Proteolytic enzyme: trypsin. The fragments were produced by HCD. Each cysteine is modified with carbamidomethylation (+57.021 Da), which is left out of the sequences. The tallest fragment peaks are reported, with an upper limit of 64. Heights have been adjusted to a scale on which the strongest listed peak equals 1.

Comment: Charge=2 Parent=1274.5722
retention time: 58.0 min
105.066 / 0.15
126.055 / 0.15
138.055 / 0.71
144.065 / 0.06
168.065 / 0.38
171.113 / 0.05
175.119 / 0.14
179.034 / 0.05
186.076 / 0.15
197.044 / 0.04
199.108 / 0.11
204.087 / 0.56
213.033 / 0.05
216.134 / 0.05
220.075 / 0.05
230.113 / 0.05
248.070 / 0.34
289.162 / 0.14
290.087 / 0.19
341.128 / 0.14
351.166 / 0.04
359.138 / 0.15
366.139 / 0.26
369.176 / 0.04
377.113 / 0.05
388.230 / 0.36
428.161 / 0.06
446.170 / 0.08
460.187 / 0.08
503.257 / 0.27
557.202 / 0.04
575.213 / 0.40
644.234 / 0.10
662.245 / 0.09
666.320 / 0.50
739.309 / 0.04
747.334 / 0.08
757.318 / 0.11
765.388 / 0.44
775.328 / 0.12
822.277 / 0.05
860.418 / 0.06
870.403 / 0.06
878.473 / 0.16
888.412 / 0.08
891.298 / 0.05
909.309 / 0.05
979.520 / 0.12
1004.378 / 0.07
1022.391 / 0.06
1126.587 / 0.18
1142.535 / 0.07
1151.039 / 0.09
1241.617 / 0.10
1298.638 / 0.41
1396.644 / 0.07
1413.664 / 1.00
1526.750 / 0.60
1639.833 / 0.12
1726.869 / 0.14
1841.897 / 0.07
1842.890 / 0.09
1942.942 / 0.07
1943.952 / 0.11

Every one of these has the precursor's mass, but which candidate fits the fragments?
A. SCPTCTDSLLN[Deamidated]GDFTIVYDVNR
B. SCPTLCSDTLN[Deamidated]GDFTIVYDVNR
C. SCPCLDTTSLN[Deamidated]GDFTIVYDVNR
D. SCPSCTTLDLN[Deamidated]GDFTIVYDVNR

A, sequence SCPTCTDSLLN[Deamidated]GDFTIVYDVNR. The matched b and y ions number 23 for A, 17 for B, 16 for C and 16 for D.

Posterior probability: 99%
Assigned peaks:
y1: 175.119
y2: 289.162
y3: 388.230
y4: 503.257
y5: 666.320
y6: 765.388
y7: 878.473
y8: 979.520
y9: 1126.587
y10: 1241.617
y11: 1298.638
y12: 1413.664
y13: 1526.750
y14: 1639.833
y15: 1726.869
y16: 1841.897
y17: 1942.942
y20²⁺: 1151.039
b2: 248.070
b4: 446.170
b7: 822.277
b8: 909.309
b9: 1022.391
y12-NH3: 1396.644
y20-NH3²⁺: 1142.535
b4-H2O: 428.161
b8-H2O: 891.298
b9-H2O: 1004.378
a2: 220.075
int. PT-CO: 171.113
int. PT: 199.108
int. CPT-H2O: 341.128
int. CPT: 359.138
int. CTD: 377.113
int. PTCT: 460.187
int. PTCTD: 575.213
int. PTCTDS: 662.245
y16 isotope: 1842.890
y17 isotope: 1943.952